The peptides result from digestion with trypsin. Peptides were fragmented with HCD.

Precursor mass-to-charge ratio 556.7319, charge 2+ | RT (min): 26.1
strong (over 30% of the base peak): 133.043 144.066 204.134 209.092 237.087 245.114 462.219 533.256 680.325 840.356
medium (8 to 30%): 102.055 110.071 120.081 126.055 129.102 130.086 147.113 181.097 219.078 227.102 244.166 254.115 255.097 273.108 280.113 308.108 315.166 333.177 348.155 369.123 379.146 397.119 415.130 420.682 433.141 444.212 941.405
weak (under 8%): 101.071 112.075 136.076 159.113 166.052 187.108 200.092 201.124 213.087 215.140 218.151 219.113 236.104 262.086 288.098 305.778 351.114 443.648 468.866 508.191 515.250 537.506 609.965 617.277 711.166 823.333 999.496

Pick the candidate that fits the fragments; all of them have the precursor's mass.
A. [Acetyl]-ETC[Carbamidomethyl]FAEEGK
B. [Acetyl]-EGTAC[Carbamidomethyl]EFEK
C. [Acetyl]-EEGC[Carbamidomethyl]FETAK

A = [Acetyl]-ETC[Carbamidomethyl]FAEEGK.

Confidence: 0.99
Peak identities: 102.055 -> imm E | 120.081 -> imm F | 129.102 -> y1-H2O | 130.086 -> y1-NH3 | 133.043 -> imm C(cam) | 144.066 -> a1 | 147.113 -> y1 | 187.108 -> y2-NH3 | 204.134 -> y2 | 219.113 -> internal FA | 245.114 -> a2 | 255.097 -> b2-H2O | 262.086 -> internal TC[Carbamidomethyl] | 273.108 -> b2 | 280.113 -> internal C[Carbamidomethyl]F-CO | 308.108 -> internal C[Carbamidomethyl]F | 315.166 -> y3-H2O | 333.177 -> y3 | 348.155 -> internal FAE | 379.146 -> internal C[Carbamidomethyl]FA | 415.130 -> b3-H2O | 420.682 -> y7(2+) | 433.141 -> b3 | 444.212 -> y4-H2O | 462.219 -> y4 | 515.250 -> y5-H2O | 533.256 -> y5 | 680.325 -> y6 | 823.333 -> y7-NH3 | 840.356 -> y7 | 941.405 -> y8